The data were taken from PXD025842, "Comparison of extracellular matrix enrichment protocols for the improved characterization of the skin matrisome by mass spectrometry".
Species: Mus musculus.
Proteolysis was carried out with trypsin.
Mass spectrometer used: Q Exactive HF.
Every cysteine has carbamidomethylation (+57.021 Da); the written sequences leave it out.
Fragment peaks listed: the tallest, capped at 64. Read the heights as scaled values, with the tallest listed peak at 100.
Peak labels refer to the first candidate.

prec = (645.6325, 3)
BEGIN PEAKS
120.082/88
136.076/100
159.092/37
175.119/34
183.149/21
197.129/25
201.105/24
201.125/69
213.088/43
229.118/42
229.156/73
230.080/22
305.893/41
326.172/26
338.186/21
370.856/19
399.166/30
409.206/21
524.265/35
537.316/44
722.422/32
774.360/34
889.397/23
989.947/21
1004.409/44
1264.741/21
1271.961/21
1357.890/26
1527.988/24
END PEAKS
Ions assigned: 136.076: imm Y | 201.125: a2 | 1004.409: y7 | 213.088: internal PD | 229.118: b2 | 159.092: imm W | 524.265: y3 | 175.119: y1 | 774.360: y5 | 326.172: internal PDL | 889.397: y6 | 338.186: y2
Candidates, best first:
1. VEYPDLTIDDSYWYR 0.99
Modifications: none
Calculated mass: 1933.8734 Da
Mass error: +1.2 ppm
Share of listed intensity explained: 48%
Backbone bonds with an ion: 7 of 14
Protein match: Laminin subunit alpha-2 (Lama2, Q60675)
Protein positions: 2213-2227
Measured neutral mass: 1933.876 Da